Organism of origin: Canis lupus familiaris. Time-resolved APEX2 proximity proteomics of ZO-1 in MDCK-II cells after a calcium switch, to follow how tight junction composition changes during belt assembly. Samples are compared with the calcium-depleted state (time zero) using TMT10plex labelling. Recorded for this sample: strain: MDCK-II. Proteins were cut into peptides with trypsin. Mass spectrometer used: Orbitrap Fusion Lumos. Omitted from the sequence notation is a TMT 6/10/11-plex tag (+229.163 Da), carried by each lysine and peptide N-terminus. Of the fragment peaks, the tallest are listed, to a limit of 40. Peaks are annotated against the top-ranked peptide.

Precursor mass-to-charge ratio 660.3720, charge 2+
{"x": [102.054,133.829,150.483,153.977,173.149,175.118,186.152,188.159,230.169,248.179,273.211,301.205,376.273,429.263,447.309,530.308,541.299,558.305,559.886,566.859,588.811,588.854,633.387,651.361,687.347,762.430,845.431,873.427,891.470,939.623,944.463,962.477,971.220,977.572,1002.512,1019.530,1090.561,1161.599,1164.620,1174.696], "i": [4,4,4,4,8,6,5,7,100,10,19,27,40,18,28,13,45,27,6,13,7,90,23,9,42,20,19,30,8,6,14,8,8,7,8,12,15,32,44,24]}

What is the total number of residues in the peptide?
The peptide has 7 residues.

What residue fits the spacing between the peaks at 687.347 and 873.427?
A gap of 186.080 fits tryptophan (W), residue mass 186.079.

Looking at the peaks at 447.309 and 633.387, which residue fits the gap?
The gap amounts to 186.078; the matching residue is tryptophan (W) at residue mass 186.079.

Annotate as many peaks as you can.
ion	m/z
E immonium	102.054
whole tag	230.169
a1	273.211
b1	301.205
y1	376.273
b2	429.263
y2	447.309
a3	530.308
b3	558.305
y3	633.387
parent-H2O++	651.361
b4	687.347
y4	762.430
a5	845.431
b5	873.427
y5	891.470
b6	944.463
y6-NH3	1002.512
y6	1019.530

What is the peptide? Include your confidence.
AQEEWAK (secure, 99%)